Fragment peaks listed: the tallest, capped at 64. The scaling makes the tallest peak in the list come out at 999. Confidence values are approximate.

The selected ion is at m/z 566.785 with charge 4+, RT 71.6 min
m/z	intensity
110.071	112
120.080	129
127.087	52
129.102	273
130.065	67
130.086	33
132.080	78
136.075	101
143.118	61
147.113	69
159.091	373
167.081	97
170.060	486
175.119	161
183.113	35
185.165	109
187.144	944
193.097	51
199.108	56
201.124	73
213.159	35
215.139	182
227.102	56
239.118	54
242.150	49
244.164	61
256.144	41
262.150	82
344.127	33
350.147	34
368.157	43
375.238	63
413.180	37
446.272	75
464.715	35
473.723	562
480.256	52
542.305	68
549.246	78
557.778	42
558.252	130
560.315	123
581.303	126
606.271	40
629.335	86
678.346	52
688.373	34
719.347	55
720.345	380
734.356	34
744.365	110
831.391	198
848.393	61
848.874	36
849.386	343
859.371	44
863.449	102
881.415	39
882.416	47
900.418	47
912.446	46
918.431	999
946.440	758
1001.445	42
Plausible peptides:
1) VLQVKPMDMEETPHSPQAAR | strong
Calculated monoisotopic mass: 2263.1089 Da; Matched intensity: 8%; Protein's organism: Mus musculus; Observed mass: 2263.111 Da; Residues whose order the peaks leave open: V1-L2, Q3-K5, P6-T12, P13-H14, P16-A19
What each peak is:
y1 +R 175.119
y5 542.305
y6 +S 629.335
y8 +PH 863.449
y15^2 848.874
b2 +VL 213.159
a2 185.165
imm(H) 110.071
Likely co-fragmented peptide: WPEC(+57.02)NALSR, charge 2, m/z 566.76; its peaks: y2 262.150, b3 413.180, y4 446.272, y5 560.315, y6 720.345, y7 849.386, y8 946.440

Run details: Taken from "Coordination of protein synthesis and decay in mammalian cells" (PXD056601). organism=Mus musculus. Proteins were proteolysed with trypsin. Tandem mass spectra were obtained on Orbitrap Exploris 480 by means of HCD fragmentation.